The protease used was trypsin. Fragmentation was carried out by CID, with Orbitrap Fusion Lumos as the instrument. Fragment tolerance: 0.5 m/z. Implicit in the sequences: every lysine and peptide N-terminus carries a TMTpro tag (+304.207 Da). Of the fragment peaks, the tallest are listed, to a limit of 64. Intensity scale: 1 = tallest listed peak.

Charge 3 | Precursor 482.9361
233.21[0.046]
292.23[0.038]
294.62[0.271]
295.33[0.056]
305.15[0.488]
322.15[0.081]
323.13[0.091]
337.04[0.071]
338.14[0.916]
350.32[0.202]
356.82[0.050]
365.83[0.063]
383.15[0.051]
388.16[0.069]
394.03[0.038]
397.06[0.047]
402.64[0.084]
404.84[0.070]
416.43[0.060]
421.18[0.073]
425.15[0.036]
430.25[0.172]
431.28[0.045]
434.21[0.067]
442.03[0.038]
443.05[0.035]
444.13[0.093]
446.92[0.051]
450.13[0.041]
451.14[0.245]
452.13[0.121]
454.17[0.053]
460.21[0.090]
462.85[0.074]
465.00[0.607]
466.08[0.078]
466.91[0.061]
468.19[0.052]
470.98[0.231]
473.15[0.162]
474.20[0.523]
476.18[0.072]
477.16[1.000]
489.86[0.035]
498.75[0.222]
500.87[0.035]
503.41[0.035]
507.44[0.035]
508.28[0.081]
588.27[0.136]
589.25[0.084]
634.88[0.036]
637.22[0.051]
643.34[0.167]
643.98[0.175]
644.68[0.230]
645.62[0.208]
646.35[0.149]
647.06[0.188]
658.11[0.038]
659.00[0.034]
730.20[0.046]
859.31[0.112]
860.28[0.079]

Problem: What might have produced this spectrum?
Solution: HSNSEHK
Reliability: 0.95

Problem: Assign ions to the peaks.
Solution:
| m/z | ion |
|---|---|
| 451.14 | y1 |
| 588.27 | y2 |
| 294.62 | y2++ |
| 402.64 | y4++ |
| 460.21 | y5++ |
| 503.41 | y6++ |
| 643.34 | b3 |
| 322.15 | b3++ |
| 730.20 | b4 |
| 365.83 | b4++ |
| 859.31 | b5 |
| 430.25 | b5++ |
| 498.75 | b6++ |
| 434.21 | y1-NH3 |
| 477.16 | prec-H2O+++ |
| 860.28 | b5 isotope |